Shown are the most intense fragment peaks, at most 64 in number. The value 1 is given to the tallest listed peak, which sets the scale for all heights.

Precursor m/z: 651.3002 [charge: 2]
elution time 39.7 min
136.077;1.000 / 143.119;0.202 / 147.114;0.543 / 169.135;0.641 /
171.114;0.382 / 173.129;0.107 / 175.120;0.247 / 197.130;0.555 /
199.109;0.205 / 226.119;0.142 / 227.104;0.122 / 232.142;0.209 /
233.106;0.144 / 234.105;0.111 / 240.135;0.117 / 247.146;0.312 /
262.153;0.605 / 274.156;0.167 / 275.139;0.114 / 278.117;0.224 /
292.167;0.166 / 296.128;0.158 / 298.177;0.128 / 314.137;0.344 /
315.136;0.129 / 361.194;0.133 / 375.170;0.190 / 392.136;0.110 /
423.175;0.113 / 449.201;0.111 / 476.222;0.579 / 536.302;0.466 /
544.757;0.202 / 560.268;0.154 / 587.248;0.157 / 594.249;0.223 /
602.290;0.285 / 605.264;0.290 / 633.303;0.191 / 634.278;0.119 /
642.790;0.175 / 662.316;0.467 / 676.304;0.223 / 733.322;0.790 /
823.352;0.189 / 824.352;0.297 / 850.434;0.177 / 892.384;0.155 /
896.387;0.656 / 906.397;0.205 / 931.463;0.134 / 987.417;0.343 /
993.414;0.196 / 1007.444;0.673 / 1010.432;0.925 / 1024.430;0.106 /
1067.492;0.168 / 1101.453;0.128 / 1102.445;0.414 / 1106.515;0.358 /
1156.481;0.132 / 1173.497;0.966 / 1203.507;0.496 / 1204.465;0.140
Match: KYNYGAETN(-nh3)MK, probability 70%; another sequence or form, probability 30%
What each peak is:
136.077;1.000 <imm(Y)> / 143.119;0.202 <?> / 147.114;0.543 <y1> / 169.135;0.641 <?> /
171.114;0.382 <?> / 173.129;0.107 <?> / 175.120;0.247 <?> / 197.130;0.555 <?> /
199.109;0.205 <?> / 226.119;0.142 <?> / 227.104;0.122 <?> / 232.142;0.209 <?> /
233.106;0.144 <?> / 234.105;0.111 <?> / 240.135;0.117 <?> / 247.146;0.312 <?> /
262.153;0.605 <?> / 274.156;0.167 <b2-H2O> / 275.139;0.114 <b2-NH3> / 278.117;0.224 <?> /
292.167;0.166 <b2> / 296.128;0.158 <?> / 298.177;0.128 <?> / 314.137;0.344 <?> /
315.136;0.129 <?> / 361.194;0.133 <?> / 375.170;0.190 <y3> / 392.136;0.110 <?> /
423.175;0.113 <?> / 449.201;0.111 <?> / 476.222;0.579 <y4> / 536.302;0.466 <?> /
544.757;0.202 <?> / 560.268;0.154 <?> / 587.248;0.157 <y10++> / 594.249;0.223 <?> /
602.290;0.285 <?> / 605.264;0.290 <y5> / 633.303;0.191 <?> / 634.278;0.119 <?> /
642.790;0.175 <parent-NH3++> / 662.316;0.467 <?> / 676.304;0.223 <y6> / 733.322;0.790 <y7> /
823.352;0.189 <?> / 824.352;0.297 <?> / 850.434;0.177 <?> / 892.384;0.155 <?> /
896.387;0.656 <y8> / 906.397;0.205 <?> / 931.463;0.134 <?> / 987.417;0.343 <?> /
993.414;0.196 <y9-NH3> / 1007.444;0.673 <?> / 1010.432;0.925 <y9> / 1024.430;0.106 <?> /
1067.492;0.168 <?> / 1101.453;0.128 <?> / 1102.445;0.414 <?> / 1106.515;0.358 <?> /
1156.481;0.132 <y10-NH3> / 1173.497;0.966 <y10> / 1203.507;0.496 <?> / 1204.465;0.140 <?>

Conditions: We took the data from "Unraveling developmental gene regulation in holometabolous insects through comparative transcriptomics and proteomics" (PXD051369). Source species: Bombyx mori. Sample details: material: whole animal; time: egg, freshly laid (white); stage: egg. Cleaved with trypsin. Instrument used: Orbitrap Exploris 480. Fragmentation used: HCD.